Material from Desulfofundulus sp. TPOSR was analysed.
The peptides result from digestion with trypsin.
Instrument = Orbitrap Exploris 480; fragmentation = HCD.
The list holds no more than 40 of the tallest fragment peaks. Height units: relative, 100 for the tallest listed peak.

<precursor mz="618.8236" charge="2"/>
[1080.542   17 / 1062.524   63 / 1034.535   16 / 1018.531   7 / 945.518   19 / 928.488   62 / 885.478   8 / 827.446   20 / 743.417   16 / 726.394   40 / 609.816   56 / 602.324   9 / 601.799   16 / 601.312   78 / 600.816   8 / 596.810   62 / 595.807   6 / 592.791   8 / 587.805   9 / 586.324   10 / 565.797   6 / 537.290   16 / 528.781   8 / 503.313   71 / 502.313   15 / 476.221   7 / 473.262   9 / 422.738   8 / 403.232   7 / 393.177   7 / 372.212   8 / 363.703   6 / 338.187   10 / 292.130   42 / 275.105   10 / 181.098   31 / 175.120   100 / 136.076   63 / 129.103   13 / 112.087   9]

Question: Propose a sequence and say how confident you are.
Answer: YQTTPSRVER
Conf.: 0.99

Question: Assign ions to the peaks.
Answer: 175.120 is y1; 403.232 is y3; 743.417 is y6; 372.212 is y6²⁺; 422.738 is y7²⁺; 945.518 is y8; 473.262 is y8²⁺; 537.290 is y9²⁺; 292.130 is b2; 393.177 is b3; 1062.524 is b9; 726.394 is y6-NH3; 363.703 is y6-NH3²⁺; 827.446 is y7-NH3; 928.488 is y8-NH3; 528.781 is y9-NH3²⁺; 275.105 is b2-NH3; 1034.535 is a9; 609.816 is precursor-H2O²⁺; 112.087 is immonium R-NH3; 136.076 is immonium Y

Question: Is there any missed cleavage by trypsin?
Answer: 1, after R7.

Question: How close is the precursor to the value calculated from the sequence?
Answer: Expected m/z 618.8202; deviation +5.5 ppm.